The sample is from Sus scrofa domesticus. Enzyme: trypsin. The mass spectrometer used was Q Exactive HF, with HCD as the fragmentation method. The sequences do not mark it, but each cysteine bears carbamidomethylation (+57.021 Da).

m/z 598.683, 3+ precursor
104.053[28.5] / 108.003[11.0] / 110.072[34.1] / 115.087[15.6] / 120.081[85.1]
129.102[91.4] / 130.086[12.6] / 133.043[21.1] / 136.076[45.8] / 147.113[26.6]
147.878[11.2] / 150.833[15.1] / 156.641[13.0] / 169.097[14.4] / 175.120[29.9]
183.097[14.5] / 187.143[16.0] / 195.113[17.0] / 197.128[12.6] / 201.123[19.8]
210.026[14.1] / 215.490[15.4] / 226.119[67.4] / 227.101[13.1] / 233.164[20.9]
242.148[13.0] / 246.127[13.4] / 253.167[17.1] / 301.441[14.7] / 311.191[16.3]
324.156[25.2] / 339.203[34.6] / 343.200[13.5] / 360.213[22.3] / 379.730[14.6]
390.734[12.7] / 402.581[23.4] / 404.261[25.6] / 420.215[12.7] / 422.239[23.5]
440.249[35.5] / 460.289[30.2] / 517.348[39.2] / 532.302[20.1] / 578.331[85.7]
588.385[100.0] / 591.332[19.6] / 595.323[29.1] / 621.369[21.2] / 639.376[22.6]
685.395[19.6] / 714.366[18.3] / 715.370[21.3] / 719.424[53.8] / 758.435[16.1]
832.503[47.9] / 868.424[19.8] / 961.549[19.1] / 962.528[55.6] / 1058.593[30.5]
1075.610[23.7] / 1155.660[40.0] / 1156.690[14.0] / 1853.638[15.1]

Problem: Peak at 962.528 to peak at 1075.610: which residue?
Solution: Difference 113.082, in line with leucine or isoleucine (L/I) (residue mass 113.084).

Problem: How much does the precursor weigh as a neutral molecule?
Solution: Mass (neutral) 1793.027 Da, computed as (m/z − 1.00728) × 3.

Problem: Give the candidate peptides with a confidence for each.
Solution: KAPQLTPPELMALTRK (very high)

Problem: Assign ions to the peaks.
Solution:
104.053  immonium M
129.102  y1-H2O
130.086  y1-NH3
147.113  y1
169.097  internal AP
195.113  internal PP
226.119  internal PQ
227.101  internal PE
242.148  internal QL
311.191  b6-H2O^2
324.156  internal PPE
339.203  internal PQL
360.213  y6^2
404.261  y3
440.249  internal PQLT
517.348  y4
532.302  y14^3
578.331  y10^2
588.385  y5
595.323  b11-NH3^2
621.369  b6-H2O
639.376  b6
685.395  y12^2
719.424  y6
832.503  y7
961.549  y8
962.528  b9
1058.593  y9
1075.610  b10
1155.660  y10